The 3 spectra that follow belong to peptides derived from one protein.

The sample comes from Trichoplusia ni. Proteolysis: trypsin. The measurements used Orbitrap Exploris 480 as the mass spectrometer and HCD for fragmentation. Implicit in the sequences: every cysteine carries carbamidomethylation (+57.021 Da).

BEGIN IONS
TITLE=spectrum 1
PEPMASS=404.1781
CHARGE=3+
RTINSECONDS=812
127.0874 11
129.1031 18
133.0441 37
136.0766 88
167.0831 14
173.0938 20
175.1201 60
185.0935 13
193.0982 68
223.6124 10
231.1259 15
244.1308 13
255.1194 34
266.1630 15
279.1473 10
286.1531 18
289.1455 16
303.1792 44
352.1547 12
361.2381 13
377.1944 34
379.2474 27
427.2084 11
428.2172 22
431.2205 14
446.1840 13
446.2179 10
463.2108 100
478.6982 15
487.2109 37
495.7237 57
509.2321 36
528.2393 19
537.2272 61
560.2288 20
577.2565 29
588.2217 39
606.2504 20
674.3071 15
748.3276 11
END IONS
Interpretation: GYRCPNCQR
Confidence: 99%
Assigned peaks:
- 133.0441: immonium C(cam)
- 136.0766: immonium Y
- 175.1201: y1
- 193.0982: a2
- 286.1531: y2-NH3
- 303.1792: y2
- 377.1944: b3
- 446.1840: y3-NH3
- 463.2108: y3
- 487.2109: y7-NH3(2+)
- 495.7237: y7(2+)
- 509.2321: a4
- 528.2393: internal RCPN
- 537.2272: b4
- 560.2288: y4-NH3
- 577.2565: y4
- 674.3071: y5
- 748.3276: b6

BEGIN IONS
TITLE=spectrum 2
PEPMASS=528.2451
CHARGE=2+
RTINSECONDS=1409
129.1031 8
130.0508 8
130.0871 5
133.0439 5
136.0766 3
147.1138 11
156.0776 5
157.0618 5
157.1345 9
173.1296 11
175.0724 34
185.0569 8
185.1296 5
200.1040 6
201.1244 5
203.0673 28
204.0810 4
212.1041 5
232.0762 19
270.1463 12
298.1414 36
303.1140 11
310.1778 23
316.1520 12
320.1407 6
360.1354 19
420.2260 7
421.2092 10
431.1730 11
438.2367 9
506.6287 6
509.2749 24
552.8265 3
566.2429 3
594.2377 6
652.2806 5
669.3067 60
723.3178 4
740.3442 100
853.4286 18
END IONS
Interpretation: DSLACAQYK
Confidence: 99%
Assigned peaks:
- 129.1031: y1-H2O
- 130.0871: y1-NH3
- 133.0439: immonium C(cam)
- 136.0766: immonium Y
- 147.1138: y1
- 157.1345: internal LA-CO
- 173.1296: internal SL-CO
- 175.0724: a2
- 185.0569: b2-H2O
- 185.1296: internal LA
- 200.1040: internal AQ
- 201.1244: internal SL
- 203.0673: b2
- 204.0810: internal AC-CO
- 232.0762: internal AC
- 298.1414: b3-H2O
- 303.1140: internal ACA
- 310.1778: y2
- 316.1520: b3
- 360.1354: internal CAQ
- 420.2260: y3-H2O
- 421.2092: y3-NH3
- 431.1730: internal ACAQ
- 438.2367: y3
- 509.2749: y4
- 652.2806: y5-NH3
- 669.3067: y5
- 723.3178: y6-NH3
- 740.3442: y6
- 853.4286: y7

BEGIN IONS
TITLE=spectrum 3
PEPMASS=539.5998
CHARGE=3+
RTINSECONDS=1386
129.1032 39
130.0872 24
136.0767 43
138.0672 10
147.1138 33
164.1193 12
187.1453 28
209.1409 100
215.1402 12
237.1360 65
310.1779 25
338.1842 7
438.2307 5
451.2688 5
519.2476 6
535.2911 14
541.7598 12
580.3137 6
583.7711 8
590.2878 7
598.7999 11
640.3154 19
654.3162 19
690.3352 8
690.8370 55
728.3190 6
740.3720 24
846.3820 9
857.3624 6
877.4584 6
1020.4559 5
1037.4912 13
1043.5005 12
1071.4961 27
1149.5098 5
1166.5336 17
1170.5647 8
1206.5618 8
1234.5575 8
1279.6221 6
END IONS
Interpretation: HVTLECGREPQYK
Confidence: 99%
Assigned peaks:
- 129.1032: y1-H2O
- 130.0872: y1-NH3
- 136.0767: immonium Y
- 147.1138: y1
- 187.1453: internal TL-CO
- 209.1409: a2
- 215.1402: internal TL
- 237.1360: b2
- 310.1779: y2
- 338.1842: b3
- 451.2688: b4
- 519.2476: y8(2+)
- 535.2911: y4
- 541.7598: b9(2+)
- 580.3137: b5
- 583.7711: y9(2+)
- 590.2878: b10(2+)
- 640.3154: y10(2+)
- 654.3162: b11(2+)
- 690.8370: y11(2+)
- 740.3720: y12(2+)
- 877.4584: y7
- 1020.4559: y8-NH3
- 1037.4912: y8
- 1149.5098: y9-NH3
- 1166.5336: y9
- 1279.6221: y10

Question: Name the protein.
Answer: Longitudinals lacking protein, isoforms F/I/K/T-like isoform X4 (LOC113498135, A0A7E5VZX1).

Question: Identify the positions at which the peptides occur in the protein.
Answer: DSLACAQYK (324-332), GYRCPNCQR (336-344), HVTLECGREPQYK (355-367).

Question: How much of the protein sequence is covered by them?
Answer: covered=31; length=398 residues; coverage=8%